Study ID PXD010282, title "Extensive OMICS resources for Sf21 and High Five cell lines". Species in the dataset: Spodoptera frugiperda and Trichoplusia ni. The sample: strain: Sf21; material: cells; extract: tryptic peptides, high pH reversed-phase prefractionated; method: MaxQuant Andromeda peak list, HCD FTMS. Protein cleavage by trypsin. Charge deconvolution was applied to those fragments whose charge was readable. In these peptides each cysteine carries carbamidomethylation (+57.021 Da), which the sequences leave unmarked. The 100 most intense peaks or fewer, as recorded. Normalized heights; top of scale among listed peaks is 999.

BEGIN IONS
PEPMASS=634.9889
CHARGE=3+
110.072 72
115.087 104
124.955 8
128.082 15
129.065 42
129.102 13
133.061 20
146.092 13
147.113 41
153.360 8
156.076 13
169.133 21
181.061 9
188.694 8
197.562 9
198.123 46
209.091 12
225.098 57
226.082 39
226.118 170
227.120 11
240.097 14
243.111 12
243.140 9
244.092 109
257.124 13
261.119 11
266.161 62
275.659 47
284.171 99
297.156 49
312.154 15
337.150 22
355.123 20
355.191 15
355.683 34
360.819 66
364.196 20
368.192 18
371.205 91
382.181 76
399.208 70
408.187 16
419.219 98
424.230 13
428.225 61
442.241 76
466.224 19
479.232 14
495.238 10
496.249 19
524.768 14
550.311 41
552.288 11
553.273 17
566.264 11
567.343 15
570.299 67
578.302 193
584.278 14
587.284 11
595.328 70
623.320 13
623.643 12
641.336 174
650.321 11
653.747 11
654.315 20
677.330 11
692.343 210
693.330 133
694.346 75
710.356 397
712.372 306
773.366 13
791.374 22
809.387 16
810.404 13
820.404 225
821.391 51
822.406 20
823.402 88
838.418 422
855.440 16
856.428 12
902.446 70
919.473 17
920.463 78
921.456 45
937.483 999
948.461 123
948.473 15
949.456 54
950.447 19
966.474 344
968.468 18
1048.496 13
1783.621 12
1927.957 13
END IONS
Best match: QNRPVDQQPQAAQASHK 0.99
PTMs: none
Chemical formula: C78H127N29O27
Calculated mass: 1901.9456 Da
Explained intensity: 80%
Cleavages seen: 13 of 16
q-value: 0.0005
Ion assignments:
147.113 y1
284.171 y2
371.205 y3
442.241 y4
570.299 y5
641.336 y6
712.372 y7
937.483 y9
243.111 b2
399.208 b3
595.328 b5
710.356 b6
355.683 b6(2+)
838.418 b7
966.474 b8
810.404 b15(2+)
129.102 y1-H2O
266.161 y2-H2O
424.230 y4-H2O
552.288 y5-H2O
553.273 y5-NH3
623.320 y6-H2O
823.402 y8-NH3
919.473 y9-H2O
920.463 y9-NH3
524.768 y10-NH3(2+)
225.098 b2-H2O
226.082 b2-NH3
382.181 b3-NH3
479.232 b4-NH3
578.302 b5-NH3
692.343 b6-H2O
693.330 b6-NH3
820.404 b7-H2O
821.391 b7-NH3
948.461 b8-H2O
587.284 b10-H2O(2+)
198.123 internal-QP-CO
226.118 internal-QP
244.092 internal-DQ
257.124 internal-QQ
297.156 internal-PQA
312.154 internal-PVD
368.192 internal-PQAA
496.249 internal-PQAAQ
110.072 imm. H
227.120 internal-QP M+1